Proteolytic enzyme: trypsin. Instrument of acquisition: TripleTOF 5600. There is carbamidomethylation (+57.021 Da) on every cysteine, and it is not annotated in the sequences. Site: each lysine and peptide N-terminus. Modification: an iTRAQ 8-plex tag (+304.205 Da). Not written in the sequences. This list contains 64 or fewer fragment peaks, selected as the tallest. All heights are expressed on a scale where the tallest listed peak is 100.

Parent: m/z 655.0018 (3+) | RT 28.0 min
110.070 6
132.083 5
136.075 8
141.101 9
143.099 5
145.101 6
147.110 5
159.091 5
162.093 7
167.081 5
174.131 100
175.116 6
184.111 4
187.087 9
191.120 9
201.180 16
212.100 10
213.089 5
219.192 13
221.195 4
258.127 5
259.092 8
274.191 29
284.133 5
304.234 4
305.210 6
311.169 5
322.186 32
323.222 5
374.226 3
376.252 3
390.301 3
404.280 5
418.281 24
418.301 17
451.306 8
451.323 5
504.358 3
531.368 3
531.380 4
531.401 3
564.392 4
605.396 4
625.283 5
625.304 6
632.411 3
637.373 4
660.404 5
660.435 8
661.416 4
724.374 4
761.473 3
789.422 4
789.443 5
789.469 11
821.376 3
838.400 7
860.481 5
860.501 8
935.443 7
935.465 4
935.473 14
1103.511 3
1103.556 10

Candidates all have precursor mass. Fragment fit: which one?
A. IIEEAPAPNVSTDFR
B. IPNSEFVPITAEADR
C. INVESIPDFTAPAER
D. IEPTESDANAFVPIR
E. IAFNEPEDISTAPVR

A (IIEEAPAPNVSTDFR). Matching b and y ions: 12 for A, 2 for B, 2 for C, 2 for D and 3 for E.

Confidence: high
What each peak is: y1 at 175.116; cleaved tag at 305.210; internal PNV at 311.169; y2 at 322.186; a1 at 390.301; b1 at 418.301; b2 at 531.380; y5 at 625.304; a3 at 632.411; b3 at 660.435; y6 at 724.374; a4 at 761.473; b4 at 789.469; y7-NH3 at 821.376; y7 at 838.400; b5 at 860.501; y8 at 935.465; y10 at 1103.556